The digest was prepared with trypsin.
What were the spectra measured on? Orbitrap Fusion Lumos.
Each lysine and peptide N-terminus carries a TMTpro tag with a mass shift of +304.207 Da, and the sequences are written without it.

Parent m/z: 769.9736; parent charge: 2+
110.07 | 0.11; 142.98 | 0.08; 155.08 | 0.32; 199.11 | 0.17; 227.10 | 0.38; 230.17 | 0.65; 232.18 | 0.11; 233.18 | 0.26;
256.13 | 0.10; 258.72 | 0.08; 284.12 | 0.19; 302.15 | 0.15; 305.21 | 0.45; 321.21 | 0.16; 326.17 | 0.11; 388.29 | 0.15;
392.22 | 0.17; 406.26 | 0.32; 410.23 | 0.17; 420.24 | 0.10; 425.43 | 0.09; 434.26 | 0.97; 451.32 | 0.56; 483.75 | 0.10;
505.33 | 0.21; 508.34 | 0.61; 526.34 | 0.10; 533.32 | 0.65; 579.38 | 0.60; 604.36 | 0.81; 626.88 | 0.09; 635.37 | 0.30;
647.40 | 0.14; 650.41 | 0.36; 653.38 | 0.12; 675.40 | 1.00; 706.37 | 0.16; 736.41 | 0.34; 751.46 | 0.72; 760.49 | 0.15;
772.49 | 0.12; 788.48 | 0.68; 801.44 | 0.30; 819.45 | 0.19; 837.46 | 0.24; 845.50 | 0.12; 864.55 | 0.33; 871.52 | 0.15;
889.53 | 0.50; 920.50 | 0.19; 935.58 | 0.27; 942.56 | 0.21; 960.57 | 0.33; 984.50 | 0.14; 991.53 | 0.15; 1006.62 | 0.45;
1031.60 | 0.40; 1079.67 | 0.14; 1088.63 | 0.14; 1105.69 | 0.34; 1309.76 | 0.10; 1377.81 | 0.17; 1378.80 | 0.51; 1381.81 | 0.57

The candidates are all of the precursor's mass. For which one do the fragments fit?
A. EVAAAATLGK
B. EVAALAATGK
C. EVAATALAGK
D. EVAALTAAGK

Selected: D, EVAALTAAGK.

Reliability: 99%
Assigned peaks: 451.32 is y1, 508.34 is y2, 579.38 is y3, 650.41 is y4, 751.46 is y5, 864.55 is y6, 935.58 is y7, 1006.62 is y8, 1105.69 is y9, 434.26 is b1, 533.32 is b2, 604.36 is b3, 675.40 is b4, 788.48 is b5, 889.53 is b6, 960.57 is b7, 1031.60 is b8, 1088.63 is b9, 871.52 is b6-H2O, 942.56 is b7-H2O, 406.26 is a1, 505.33 is a2, 647.40 is a4, 760.49 is a5, 305.21 is intact tag